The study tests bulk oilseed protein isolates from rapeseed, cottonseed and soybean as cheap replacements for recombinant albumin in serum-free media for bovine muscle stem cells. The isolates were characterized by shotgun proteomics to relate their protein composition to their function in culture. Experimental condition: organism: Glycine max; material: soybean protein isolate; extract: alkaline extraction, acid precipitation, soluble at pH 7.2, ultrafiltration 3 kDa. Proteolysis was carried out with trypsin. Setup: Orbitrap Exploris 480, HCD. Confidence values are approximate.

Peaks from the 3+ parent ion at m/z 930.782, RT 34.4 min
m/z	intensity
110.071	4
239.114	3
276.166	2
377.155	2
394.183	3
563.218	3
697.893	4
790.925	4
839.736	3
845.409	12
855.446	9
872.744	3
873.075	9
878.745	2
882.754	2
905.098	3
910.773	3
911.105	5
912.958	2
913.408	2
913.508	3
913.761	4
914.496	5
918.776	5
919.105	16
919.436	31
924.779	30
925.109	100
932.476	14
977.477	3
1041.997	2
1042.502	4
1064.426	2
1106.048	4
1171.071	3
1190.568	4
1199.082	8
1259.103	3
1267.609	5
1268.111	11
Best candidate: QQHGEKEEDEGEQPRPFPFPRPR (prob. 90%)
Mods: none
Matched intensity: 66%
Cleavages seen: 9 of 22
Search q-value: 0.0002
Annotation: 110.07 -> imm H, 239.11 -> b2-H2O, 377.16 -> b3-NH3, 394.18 -> b3, 563.22 -> b5-NH3, 697.89 -> y11 2+, 790.93 -> y13 2+, 845.41 -> y21 3+, 855.45 -> y14 2+, 912.96 -> y15 2+, 924.78 -> precursor-H2O 3+, 925.11 -> precursor-NH3 3+, 977.48 -> y16 2+, 1042.00 -> y17 2+, 1042.50 -> y17 2+ 13C, 1064.43 -> b9-NH3, 1106.05 -> y18 2+, 1190.57 -> y20-NH3 2+, 1199.08 -> y20 2+, 1259.10 -> y21-NH3 2+, 1267.61 -> y21 2+, 1268.11 -> y21 2+ 13C